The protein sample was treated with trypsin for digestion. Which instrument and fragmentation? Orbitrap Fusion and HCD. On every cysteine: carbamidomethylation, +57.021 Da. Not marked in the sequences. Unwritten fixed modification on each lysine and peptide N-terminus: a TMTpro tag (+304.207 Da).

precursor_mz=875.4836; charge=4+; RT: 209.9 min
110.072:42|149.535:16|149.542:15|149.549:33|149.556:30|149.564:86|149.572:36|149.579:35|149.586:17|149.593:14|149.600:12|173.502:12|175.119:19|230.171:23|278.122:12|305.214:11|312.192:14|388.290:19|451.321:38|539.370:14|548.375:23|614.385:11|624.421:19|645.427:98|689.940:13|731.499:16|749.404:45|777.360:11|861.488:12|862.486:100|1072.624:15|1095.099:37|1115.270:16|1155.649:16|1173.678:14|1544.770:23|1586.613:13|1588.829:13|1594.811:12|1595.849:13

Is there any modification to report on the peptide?
Nope.

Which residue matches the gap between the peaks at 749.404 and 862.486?
The residue matching the gap of 113.082 is leucine or isoleucine (L/I), residue mass 113.084.

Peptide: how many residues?
The peptide is 22 residues long.

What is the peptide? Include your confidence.
ESVELPLTHPEYYEEMGIKPPK [99%]

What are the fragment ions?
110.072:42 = imm. H|149.535:16 = unassigned|149.542:15 = unassigned|149.549:33 = unassigned|149.556:30 = unassigned|149.564:86 = unassigned|149.572:36 = unassigned|149.579:35 = unassigned|149.586:17 = unassigned|149.593:14 = unassigned|149.600:12 = unassigned|173.502:12 = unassigned|175.119:19 = unassigned|230.171:23 = unassigned|278.122:12 = unassigned|305.214:11 = tag ion|312.192:14 = internal PLT|388.290:19 = unassigned|451.321:38 = y1|539.370:14 = y4++|548.375:23 = y2|614.385:11 = unassigned|624.421:19 = y6++|645.427:98 = y3|689.940:13 = y7++|731.499:16 = unassigned|749.404:45 = b4|777.360:11 = unassigned|861.488:12 = unassigned|862.486:100 = b5|1072.624:15 = b7|1095.099:37 = y13++|1115.270:16 = unassigned|1155.649:16 = b8-H2O|1173.678:14 = b8|1544.770:23 = unassigned|1586.613:13 = unassigned|1588.829:13 = unassigned|1594.811:12 = unassigned|1595.849:13 = unassigned

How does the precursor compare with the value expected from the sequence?
The calculated m/z is 875.4807, so the error is +3.3 ppm.

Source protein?
26S proteasome regulatory subunit 4 (Psmc1, P62192), residues 199 to 220.

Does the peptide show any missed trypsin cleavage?
Count: 0.